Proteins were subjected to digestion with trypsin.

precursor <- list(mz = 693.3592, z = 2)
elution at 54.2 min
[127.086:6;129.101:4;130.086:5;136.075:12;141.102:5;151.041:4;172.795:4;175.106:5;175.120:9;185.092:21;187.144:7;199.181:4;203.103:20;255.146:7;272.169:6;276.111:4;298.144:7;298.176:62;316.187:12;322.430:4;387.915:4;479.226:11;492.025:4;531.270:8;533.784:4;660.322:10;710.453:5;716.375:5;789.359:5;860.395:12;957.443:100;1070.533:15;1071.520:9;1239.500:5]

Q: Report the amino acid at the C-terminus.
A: Arginine (R).

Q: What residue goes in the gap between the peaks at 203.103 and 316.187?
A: Observed 113.084, residue mass 113.084, matched to leucine or isoleucine (L/I).

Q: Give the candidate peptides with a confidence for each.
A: TTILPAEEQMPR (prob. 99%)

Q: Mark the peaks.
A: 175.120 = y1+, 272.169 = y2+, 531.270 = y4+, 660.322 = y5+, 789.359 = y6+, 860.395 = y7+, 957.443 = y8+, 479.226 = y8++, 1070.533 = y9+, 203.103 = b2+, 316.187 = b3+, 255.146 = y2-NH3+, 185.092 = b2-H2O+, 298.176 = b3-H2O+, 175.106 = a2+

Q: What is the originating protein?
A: Alanine aminotransferase (PTSG_06899, F2UF45, Salpingoeca rosetta), residues 448 to 459.

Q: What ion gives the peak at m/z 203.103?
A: m/z: 203.103 | Ion: b2+ | Description: the first 2 residues (TT), charge 1+

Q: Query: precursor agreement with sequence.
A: The theoretical value, m/z 693.3583, yields a relative error of +1.3 ppm.